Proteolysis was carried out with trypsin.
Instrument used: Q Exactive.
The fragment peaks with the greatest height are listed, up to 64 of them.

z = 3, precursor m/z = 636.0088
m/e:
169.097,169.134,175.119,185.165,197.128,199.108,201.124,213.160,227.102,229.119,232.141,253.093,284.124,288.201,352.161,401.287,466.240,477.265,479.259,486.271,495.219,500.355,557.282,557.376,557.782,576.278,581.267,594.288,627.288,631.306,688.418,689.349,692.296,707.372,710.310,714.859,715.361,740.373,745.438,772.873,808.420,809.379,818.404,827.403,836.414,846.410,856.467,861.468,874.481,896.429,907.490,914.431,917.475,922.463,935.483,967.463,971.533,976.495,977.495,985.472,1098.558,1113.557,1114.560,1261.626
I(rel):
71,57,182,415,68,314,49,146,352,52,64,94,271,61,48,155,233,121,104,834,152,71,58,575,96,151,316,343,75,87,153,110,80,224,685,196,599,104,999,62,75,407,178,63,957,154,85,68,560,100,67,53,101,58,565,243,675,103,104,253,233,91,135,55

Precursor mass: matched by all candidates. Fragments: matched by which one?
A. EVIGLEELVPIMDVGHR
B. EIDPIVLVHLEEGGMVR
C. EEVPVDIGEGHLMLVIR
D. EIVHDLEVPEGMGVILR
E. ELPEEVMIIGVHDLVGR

D (EIVHDLEVPEGMGVILR). How many b and y ions does each candidate match? 2 for A, 1 for B, 3 for C, 15 for D and 2 for E.

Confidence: high
Ion assignments: 169.134: int VP-CO | 175.119: y1 | 185.165: int IV-CO | 197.128: int VP | 199.108: int PE-CO | 201.124: int DL-CO | 213.160: int IV | 227.102: int PE | 229.119: int DL | 253.093: int HD | 284.124: int PEG | 288.201: y2 | 352.161: int VHD | 401.287: y3 | 477.265: y9-H2O++ | 479.259: b4 | 486.271: y9++ | 495.219: int HDLE | 500.355: y4 | 557.376: y5 | 576.278: b5-H2O | 594.288: b5 | 688.418: y6 | 707.372: b6 | 745.438: y7 | 808.420: a7 | 818.404: b7-H2O | 836.414: b7 | 856.467: y8-H2O | 874.481: y8 | 907.490: a8 | 917.475: b8-H2O | 935.483: b8 | 971.533: y9